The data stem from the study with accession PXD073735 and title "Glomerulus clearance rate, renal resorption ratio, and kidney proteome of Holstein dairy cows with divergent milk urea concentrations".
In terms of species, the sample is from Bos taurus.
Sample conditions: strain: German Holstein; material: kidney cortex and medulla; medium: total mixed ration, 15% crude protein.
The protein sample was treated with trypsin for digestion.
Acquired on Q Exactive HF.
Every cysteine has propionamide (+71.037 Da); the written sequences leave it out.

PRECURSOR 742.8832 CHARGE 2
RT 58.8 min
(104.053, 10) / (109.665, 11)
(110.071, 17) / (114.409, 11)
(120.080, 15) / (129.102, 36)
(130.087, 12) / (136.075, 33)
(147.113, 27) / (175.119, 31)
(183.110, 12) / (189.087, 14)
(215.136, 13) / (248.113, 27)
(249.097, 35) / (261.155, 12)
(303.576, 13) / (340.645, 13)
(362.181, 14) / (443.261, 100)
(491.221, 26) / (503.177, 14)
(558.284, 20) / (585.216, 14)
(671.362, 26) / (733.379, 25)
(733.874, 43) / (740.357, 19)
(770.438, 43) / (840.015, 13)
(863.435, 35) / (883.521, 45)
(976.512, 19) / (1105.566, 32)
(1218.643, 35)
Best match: TDDNGVLVLDPAQK
Probability: 0.99
PTMs: none; Elemental formula: C63H105N17O24; Explained intensity: 46%; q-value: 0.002; Source protein: Cell surface glycoprotein MUC18 (MCAM, E1BHQ9); Residues: 298-311; Species: Bos taurus; Measured neutral mass: 1483.752 Da
Assignments: y1-H2O+ 129.102, y1-NH3+ 130.087, y1+ 147.113, a2+ 189.087, y4+ 443.261, b5+ 503.177, y5+ 558.284, b6-NH3+ 585.216, y6+ 671.362, parent-H2O++ 733.874, y7+ 770.438, y8+ 883.521